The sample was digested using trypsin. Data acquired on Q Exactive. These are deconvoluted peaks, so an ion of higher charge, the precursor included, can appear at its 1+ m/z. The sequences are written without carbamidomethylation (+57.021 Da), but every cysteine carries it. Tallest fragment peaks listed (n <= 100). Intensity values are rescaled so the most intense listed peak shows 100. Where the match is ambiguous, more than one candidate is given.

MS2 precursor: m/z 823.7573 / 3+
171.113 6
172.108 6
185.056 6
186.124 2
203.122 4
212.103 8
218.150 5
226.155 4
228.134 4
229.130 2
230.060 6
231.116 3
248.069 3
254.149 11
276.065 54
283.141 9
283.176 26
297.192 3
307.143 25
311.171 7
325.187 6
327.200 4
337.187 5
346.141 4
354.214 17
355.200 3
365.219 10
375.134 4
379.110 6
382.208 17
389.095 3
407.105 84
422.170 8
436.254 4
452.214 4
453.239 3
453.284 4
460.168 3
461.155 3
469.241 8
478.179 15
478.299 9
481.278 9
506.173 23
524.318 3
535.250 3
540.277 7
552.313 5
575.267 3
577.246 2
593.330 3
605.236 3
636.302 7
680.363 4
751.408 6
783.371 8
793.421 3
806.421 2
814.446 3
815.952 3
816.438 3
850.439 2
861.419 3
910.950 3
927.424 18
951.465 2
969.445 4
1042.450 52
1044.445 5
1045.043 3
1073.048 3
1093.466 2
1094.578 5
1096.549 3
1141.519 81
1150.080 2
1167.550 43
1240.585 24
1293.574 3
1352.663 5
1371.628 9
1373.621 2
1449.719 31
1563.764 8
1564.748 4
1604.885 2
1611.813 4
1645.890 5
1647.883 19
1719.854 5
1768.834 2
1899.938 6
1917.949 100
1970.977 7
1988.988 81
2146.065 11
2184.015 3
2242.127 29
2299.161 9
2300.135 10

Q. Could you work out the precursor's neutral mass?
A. 2468.250 Da = 3 × (m/z − 1.00728).

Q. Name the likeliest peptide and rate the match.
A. VAGPGVAPTGVNPGKPTWFTIDCK [0.99]

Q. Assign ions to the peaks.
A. 171.113 b2; 212.103 internal GPG; 228.134 b3; 254.149 internal PGV; 283.141 internal AGPG; 283.176 internal PGK; 297.192 a4; 307.143 y2; 311.171 internal VNP; 325.187 b4; 327.200 internal KPT; 354.214 a5; 355.200 internal PTGV; 382.208 b5; 422.170 y3; 453.284 a6; 469.241 internal PTGVN; 481.278 b6; 524.318 a7; 535.250 y4; 552.313 b7; 636.302 y5; 783.371 y6; 910.950 y16(2+); 969.445 y7; 1073.048 y20(2+); 1150.080 y22(2+); 1167.550 y9; 1352.663 y11; 1449.719 y12; 1563.764 y13; 1719.854 y15; 1899.938 y17-H2O; 1917.949 y17; 1970.977 y18-H2O; 1988.988 y18; 2242.127 y21; 2299.161 y22

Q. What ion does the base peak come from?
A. Peak m/z 1917.949 -> y17: the last 17 residues (PTGVNPGKPTWFTIDCK), charge 1+.

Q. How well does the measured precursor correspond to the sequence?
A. With a calculated m/z of 823.7580, the error comes to -0.9 ppm.

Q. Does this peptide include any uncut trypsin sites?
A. No site was missed.